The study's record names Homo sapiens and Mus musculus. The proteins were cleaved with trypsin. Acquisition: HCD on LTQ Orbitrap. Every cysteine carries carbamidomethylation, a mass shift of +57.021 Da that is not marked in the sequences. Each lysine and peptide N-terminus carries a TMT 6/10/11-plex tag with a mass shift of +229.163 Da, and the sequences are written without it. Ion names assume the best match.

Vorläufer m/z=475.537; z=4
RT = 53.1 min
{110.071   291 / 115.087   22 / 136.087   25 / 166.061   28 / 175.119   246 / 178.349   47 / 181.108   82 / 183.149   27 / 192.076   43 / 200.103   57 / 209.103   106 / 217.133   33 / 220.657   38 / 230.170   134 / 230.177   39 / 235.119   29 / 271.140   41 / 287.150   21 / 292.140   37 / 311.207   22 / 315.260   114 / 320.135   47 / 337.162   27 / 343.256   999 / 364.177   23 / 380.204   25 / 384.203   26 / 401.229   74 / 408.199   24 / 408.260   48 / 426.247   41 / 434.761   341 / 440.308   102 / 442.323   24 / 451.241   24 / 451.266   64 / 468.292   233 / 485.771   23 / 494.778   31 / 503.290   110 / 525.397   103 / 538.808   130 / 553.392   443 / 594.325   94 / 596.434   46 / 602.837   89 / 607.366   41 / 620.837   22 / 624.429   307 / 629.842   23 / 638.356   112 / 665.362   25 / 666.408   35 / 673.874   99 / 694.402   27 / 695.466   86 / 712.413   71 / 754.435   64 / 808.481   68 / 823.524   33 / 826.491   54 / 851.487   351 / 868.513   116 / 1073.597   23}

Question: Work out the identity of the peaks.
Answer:
imm(H)	110.071
y1	175.119
int. AH-CO	181.108
int. AQ	200.103
int. AH	209.103
cleaved tag	230.170
int. HP	235.119
int. AAQ	271.140
a1	315.260
int. QAH	337.162
b1	343.256
int. PFR	401.229
int. AQAH	408.199
y7-NH3^2+	426.247
y7^2+	434.761
b2	440.308
y4-NH3	451.266
y4	468.292
y8-NH3^2+	494.778
y8^2+	503.290
a3	525.397
y9^2+	538.808
b3	553.392
y10-NH3^2+	594.325
a4	596.434
y10^2+	602.837
y5-NH3	607.366
b4	624.429
y11-NH3^2+	629.842
y11^2+	638.356
y12-NH3^2+	665.362
y12^2+	673.874
int. PFRPPV	694.402
b5	695.466
y6-NH3	754.435
b6	823.524
y7-NH3	851.487
y7	868.513

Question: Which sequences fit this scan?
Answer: LPLAAQAHPFRPPVR
Confidence: firm

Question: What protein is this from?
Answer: Inter alpha-trypsin inhibitor, heavy chain 4 (Itih4, A6X935, Mus musculus), residues 618 to 632.

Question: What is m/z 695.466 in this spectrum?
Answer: The identity of the m/z 695.466 peak is b5: the first 5 residues (LPLAA), charge 1+.

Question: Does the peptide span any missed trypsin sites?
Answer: No missed cleavages.